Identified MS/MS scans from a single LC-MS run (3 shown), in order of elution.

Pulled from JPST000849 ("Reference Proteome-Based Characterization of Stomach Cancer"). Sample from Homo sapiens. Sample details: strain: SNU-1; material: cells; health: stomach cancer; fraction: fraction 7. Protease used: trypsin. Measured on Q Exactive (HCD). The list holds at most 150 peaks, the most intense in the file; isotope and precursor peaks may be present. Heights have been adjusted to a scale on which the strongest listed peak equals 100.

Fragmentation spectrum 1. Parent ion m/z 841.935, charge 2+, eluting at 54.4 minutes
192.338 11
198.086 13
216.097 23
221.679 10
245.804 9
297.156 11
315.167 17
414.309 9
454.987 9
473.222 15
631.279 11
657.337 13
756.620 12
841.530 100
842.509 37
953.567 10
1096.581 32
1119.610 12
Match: NTVANSPQTLLAGM(ox)NK(+8)
Assignment confidence: strong
Close rivals: -
Marked peaks: 1096.581 -> y10; 216.097 -> b2; 315.167 -> b3; 473.222 -> y4; 198.086 -> b2-H2O; 657.337 -> y6; 1119.610 -> y11-CH4SO; 297.156 -> b3-H2O

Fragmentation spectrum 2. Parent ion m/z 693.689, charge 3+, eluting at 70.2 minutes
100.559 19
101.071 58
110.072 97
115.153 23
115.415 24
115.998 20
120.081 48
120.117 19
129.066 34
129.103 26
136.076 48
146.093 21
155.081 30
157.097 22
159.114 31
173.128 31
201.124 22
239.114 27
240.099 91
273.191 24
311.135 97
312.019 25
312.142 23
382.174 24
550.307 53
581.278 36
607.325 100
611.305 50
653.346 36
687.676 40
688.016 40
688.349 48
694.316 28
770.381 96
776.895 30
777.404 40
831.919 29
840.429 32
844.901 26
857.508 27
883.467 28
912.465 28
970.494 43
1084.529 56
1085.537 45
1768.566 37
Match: QQAAQAFIHNSLYGPGTNR(+6)
Assignment confidence: strong
Close rivals: -
Marked peaks: 607.325 -> y6; 110.072 -> imm H; 311.135 -> b3-NH3; 770.381 -> y7; 240.099 -> b2-NH3; 101.071 -> a1; 1084.529 -> y10; 550.307 -> y5; 611.305 -> y11++; 136.076 -> imm Y; 120.081 -> imm F; 688.349 -> prec-H2O+++ M+2; 1085.537 -> y10 M+1; 970.494 -> y9; 688.016 -> prec-H2O+++ M+1; 777.404 -> y14++ M+1; 687.676 -> prec-H2O+++; 581.278 -> b6-NH3; 840.429 -> b8-H2O; 173.128 -> int(SL-CO); 155.081 -> int(GP); 776.895 -> y14++; 831.919 -> y15-H2O++; 883.467 -> y8; 239.114 -> b2-H2O; 382.174 -> b4-NH3; 312.142 -> b3-NH3 M+1; 201.124 -> int(SL)

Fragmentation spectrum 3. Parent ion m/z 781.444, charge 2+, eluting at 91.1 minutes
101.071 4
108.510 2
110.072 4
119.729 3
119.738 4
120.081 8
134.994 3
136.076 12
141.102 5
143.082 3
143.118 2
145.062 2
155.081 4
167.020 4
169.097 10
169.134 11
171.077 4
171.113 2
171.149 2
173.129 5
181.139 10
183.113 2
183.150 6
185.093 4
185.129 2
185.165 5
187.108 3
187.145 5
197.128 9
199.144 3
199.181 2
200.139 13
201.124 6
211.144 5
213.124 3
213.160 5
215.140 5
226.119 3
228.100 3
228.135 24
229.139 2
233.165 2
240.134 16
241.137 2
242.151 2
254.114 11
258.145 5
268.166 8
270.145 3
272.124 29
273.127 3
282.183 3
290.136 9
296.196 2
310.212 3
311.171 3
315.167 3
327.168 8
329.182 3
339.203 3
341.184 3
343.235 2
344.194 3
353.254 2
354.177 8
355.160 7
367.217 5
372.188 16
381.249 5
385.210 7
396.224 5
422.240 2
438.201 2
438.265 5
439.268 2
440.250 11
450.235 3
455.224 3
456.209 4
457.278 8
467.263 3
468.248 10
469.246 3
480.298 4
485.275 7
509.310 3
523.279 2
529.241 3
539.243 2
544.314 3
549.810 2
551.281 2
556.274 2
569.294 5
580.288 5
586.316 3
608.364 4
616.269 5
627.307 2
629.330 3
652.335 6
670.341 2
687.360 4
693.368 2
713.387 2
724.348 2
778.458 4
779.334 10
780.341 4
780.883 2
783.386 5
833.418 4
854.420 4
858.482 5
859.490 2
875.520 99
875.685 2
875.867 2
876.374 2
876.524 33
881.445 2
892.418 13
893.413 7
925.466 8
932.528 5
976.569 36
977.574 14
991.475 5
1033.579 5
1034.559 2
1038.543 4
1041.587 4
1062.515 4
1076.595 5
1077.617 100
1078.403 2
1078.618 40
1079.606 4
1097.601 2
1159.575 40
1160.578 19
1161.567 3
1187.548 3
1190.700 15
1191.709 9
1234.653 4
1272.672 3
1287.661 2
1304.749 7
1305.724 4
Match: GSLNITTPGLQIWR(+6)
Assignment confidence: very strong
Close rivals: -
Marked peaks: 1077.617 -> y9; 875.520 -> y7; 1078.618 -> y9 M+1; 976.569 -> y8; 228.135 -> int(LN); 240.134 -> b3-H2O; 372.188 -> b4; 1190.700 -> y10; 977.574 -> y8 M+1; 200.139 -> int(LN-CO); 468.248 -> b5-NH3; 181.139 -> y1; 197.128 -> int(IT-H2O); 1191.709 -> y10 M+1; 457.278 -> a5; 354.177 -> b4-H2O; 268.166 -> int(PGL); 1304.749 -> y11; 355.160 -> b4-NH3; 485.275 -> b5; 201.124 -> int(SL); 367.217 -> y2; 858.482 -> y7-NH3; 173.129 -> int(SL-CO); 569.294 -> b6-NH3; 438.265 -> y7++; 258.145 -> b3; 215.140 -> int(IT); 187.145 -> int(IT-CO); 396.224 -> int(PGLQ); 778.458 -> y6; 687.360 -> b7; 480.298 -> y3; 155.081 -> int(PG); 608.364 -> y4; 101.071 -> imm Q; 509.310 -> int(PGLQI); 311.171 -> int(NIT-H2O); 315.167 -> int(SLN); 586.316 -> b6; 329.182 -> int(NIT); 467.263 -> b5-H2O; 344.194 -> a4; 145.062 -> b2; 183.113 -> int(SL-H2O); 670.341 -> b7-NH3; 171.113 -> int(GL); 241.137 -> b3-H2O M+1; 143.118 -> int(GL-CO); 242.151 -> int(LQ); 859.490 -> y7-NH3 M+1; 229.139 -> int(LN) M+1